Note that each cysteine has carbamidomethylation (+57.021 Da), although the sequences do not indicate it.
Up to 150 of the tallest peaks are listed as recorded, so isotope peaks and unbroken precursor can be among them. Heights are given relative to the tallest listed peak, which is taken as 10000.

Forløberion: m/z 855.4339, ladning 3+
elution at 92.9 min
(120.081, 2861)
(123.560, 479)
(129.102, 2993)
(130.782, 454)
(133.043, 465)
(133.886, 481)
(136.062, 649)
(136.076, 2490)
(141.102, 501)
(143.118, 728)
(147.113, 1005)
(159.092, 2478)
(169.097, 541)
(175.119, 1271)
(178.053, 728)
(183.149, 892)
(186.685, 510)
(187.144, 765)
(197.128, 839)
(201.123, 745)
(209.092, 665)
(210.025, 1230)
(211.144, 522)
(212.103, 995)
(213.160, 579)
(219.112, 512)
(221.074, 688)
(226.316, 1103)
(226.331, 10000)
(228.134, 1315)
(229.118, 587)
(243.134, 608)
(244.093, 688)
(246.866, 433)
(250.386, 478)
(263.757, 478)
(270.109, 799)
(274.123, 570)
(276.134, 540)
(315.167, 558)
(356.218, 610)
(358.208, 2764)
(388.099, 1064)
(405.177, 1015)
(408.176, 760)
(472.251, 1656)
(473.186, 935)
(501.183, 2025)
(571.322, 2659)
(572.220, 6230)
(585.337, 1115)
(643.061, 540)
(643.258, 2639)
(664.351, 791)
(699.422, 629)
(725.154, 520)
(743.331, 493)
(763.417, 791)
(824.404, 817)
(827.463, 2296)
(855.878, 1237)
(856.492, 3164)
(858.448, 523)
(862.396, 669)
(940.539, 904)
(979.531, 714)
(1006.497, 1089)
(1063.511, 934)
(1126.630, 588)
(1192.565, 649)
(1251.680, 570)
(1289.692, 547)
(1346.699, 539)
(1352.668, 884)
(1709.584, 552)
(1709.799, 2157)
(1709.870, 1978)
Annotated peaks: [(147.11, "y1 +K"), (358.21, "y3 +PN"), (472.25, "y4 +N"), (585.34, "y5 +L"), (827.46, "y7 +EI"), (940.54, "y8 +I"), (1126.63, "y9 +W"), (1289.69, "y10 +Y"), (1346.70, "y11 +G"), (276.13, "b2 +M(+15.99)K"), (664.35, "b6"), (763.42, "b7 +V"), (1006.50, "b9 +QD"), (129.10, "y1-H2O"), (699.42, "b7-CH4SO"), (270.11, "internal PDG"), (356.22, "internal IEI"), (120.08, "immonium F"), (136.08, "immonium Y"), (159.09, "immonium W")]
Likeliest peptide: M(+15.99)KGLAFVQDPDGYWIEILNPNK, confident
Modifications: oxidation on M1
Chemical formula: C118H178N28O34S
Mass error: +0.7 ppm
Matched intensity: 29%
Cleavages seen: 13 of 21
Taxon: Rattus norvegicus
Residues the ladder does not order: M1-K2, G3-F6, Q8-D9, P10-D11, E16-I17, P20-N21

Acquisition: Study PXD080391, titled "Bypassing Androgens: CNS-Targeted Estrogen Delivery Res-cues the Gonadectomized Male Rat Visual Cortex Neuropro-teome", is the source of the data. Species: Rattus norvegicus. Experimental condition: strain: Brown Norway; material: visual cortex. Cleaved with trypsin. The spectra were recorded on Orbitrap Exploris 480.